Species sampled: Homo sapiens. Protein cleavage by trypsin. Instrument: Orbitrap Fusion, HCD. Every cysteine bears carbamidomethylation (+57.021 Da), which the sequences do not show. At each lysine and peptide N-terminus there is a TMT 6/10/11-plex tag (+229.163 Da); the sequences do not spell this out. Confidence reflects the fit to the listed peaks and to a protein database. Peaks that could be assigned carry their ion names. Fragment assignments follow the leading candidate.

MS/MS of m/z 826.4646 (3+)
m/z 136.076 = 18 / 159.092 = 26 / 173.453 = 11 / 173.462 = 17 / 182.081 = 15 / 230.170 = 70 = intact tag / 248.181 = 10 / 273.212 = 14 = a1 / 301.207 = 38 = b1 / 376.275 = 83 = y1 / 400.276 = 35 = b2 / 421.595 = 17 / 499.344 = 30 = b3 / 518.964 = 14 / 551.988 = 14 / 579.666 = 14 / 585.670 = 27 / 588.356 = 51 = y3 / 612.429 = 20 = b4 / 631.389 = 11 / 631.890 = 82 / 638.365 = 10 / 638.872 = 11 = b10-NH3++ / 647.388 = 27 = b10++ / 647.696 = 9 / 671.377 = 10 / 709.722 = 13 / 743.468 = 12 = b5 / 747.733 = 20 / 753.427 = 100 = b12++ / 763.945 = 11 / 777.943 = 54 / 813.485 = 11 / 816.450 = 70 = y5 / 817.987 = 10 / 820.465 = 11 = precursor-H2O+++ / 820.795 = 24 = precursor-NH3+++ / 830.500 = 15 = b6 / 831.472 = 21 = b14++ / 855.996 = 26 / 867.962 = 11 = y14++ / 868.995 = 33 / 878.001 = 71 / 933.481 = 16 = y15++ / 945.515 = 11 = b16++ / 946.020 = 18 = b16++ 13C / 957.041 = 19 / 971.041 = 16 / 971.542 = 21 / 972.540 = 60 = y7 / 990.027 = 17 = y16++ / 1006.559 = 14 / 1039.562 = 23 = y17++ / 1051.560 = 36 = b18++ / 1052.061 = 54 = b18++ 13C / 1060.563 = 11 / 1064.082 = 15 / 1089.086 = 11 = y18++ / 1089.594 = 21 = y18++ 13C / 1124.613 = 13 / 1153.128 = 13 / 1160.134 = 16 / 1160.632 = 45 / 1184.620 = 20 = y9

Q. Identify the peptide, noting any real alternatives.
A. AVVLMSHLGRPDGVPMPDK
Probability correct: 99%
Other candidates: none

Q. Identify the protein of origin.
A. Phosphoglycerate kinase 2 (PGK2, P07205), residues 57 to 75.

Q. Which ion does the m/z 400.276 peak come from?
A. The peak at m/z 400.276 belongs to b2, i.e. the first 2 residues (AV), charge 1+.

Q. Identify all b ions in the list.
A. b1, b2, b3, b4, b5, b6, b10, b12, b14, b16 and b18.